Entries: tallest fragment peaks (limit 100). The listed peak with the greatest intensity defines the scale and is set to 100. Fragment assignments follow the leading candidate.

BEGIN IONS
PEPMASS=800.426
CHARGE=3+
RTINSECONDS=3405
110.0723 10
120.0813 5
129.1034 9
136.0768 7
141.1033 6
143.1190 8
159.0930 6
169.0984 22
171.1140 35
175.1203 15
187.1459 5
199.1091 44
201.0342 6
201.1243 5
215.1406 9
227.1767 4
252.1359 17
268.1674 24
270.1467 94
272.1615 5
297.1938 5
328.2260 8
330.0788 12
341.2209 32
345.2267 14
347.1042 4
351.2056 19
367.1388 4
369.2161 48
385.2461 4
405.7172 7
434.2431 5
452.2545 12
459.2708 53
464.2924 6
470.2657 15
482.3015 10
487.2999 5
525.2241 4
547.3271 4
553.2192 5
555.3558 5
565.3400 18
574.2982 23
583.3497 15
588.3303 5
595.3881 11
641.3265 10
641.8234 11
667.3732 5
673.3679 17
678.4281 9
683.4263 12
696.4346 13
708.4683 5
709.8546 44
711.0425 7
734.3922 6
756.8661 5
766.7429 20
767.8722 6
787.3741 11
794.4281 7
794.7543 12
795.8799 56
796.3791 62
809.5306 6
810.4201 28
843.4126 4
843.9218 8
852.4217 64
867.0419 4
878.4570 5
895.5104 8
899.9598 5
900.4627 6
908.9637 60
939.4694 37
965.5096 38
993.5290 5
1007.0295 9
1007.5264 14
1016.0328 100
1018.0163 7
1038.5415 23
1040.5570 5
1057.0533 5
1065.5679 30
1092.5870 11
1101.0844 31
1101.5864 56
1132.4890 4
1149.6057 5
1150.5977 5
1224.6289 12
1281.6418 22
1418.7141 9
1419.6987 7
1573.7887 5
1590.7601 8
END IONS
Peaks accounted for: 175.1203: y1, 345.2267: y3, 459.2708: y4, 574.2982: y5, 673.3679: y6, 810.4201: y7, 405.7172: y7^2, 939.4694: y8, 1038.5415: y9, 1224.6289: y10, 1281.6418: y11, 641.3265: y11^2, 1418.7141: y12, 709.8546: y12^2, 1590.7601: y14, 795.8799: y14^2, 852.4217: y15^2, 908.9637: y16^2, 965.5096: y17^2, 1016.0328: y18^2, 1065.5679: y19^2, 1101.0844: y20^2, 734.3922: y20^3, 1149.6057: y21^2, 766.7429: y21^3, 199.1091: b2, 270.1467: b3, 369.2161: b4, 470.2657: b5, 583.3497: b6, 696.4346: b7, 588.3303: b12^2, 787.3741: y14-NH3^2, 843.4126: y15-H2O^2, 899.9598: y16-H2O^2, 1007.0295: y18-H2O^2, 1007.5264: y18-NH3^2, 1057.0533: y19-NH3^2, 252.1359: b3-H2O, 351.2056: b4-H2O, 452.2545: b5-H2O, 565.3400: b6-H2O, 678.4281: b7-H2O, 171.1140: a2, 341.2209: a4, 555.3558: a6, 794.4281: precursor-H2O^3, 794.7543: precursor-NH3^3, 141.1033: internal PA-CO, 169.0984: internal PA, 187.1459: internal TL-CO, 201.1243: internal VT, 215.1406: internal TL, 227.1767: internal LL, 268.1674: internal PAV, 272.1615: internal AVT, 328.2260: internal TLL, 367.1388: internal GDHG, 385.2461: internal AVTL, 482.3015: internal PAVTL, 595.3881: internal PAVTLL, 110.0723: imm H, 159.0930: imm W, 641.8234: y11^2+i, 796.3791: y14^2+i, 843.9218: y15-H2O^2+i, 900.4627: y16-H2O^2+i, 1101.5864: y20^2+i
Candidate peptides: {"TPAVTLLLGDHGWVEHVDNGIR": "99%"}
Modifications: none | Calculated monoisotopic mass: 2398.2393 Da | Matched intensity: 88% | Bonds covered: 19 of 21 | Protein match: tRNA wybutosine-synthesizing protein 2 homolog (TRMT12, Q53H54) | Taxon: Homo sapiens | Precursor neutral mass: 2398.256 Da | Order not shown by the fragments: G9-D10, G20-I21

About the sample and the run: Biological source: Homo sapiens. The protease used was trypsin. How were the ions fragmented? By HCD.